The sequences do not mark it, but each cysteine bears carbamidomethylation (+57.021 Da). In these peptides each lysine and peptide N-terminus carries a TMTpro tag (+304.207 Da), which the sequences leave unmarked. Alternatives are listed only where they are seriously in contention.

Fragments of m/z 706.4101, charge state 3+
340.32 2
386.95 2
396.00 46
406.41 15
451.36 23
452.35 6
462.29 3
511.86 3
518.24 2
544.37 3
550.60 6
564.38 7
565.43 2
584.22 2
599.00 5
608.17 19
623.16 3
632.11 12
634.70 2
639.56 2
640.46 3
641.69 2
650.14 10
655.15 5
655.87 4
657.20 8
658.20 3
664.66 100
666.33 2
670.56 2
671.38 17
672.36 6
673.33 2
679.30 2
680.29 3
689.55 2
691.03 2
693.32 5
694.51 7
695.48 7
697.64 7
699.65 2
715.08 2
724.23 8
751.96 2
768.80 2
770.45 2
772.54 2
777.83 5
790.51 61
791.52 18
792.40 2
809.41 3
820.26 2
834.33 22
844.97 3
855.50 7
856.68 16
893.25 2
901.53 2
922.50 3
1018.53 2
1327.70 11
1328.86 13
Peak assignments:
| m/z | ion |
|---|---|
| 451.36 | y1 +K |
| 564.38 | y2 +L |
| 693.32 | y3 +E |
| 790.51 | y4 +P |
| 396.00 | y4^2+ |
| 632.11 | y8^2+ |
| 856.68 | y13^2+ |
| 406.41 | b1 +T |
| 671.38 | b4 +PPA |
| 855.50 | b6 +PS |
| 608.17 | b9^2+ +PFD |
| 1327.70 | b10 +L |
| 664.66 | b10^2+ |
| 834.33 | b13^2+ +PEL |
| 565.43 | y2 13C |
| 672.36 | b4 13C |
| 791.52 | y4 13C |
Best candidate: TPPAPSPFDLPELK
Certainty: 99%
Mods: only the fixed ones
Explained intensity: 70%
Backbone bonds with an ion: 8 of 13
From protein: Chromosome-associated kinesin KIF4A (KIF4A, O95239)
Position in protein: 1181-1194
Species: Homo sapiens
Measured neutral mass: 2116.208 Da

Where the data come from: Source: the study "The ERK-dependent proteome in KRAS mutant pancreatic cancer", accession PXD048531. Species sampled: Homo sapiens. Conditions of this sample: material: cultured cells; health: pancreatic ductal adenocarcinoma (KRAS mutant); extract: total peptides (global proteome); multiplexed conditions: SCH772984 1 uM vs vehicle (DMSO), 1 h and 24 h; fraction: 8. Peptides were generated by digestion with trypsin. Instrument: Orbitrap Fusion Lumos, CID. The fragment scans are low resolution (about ±0.5 m/z).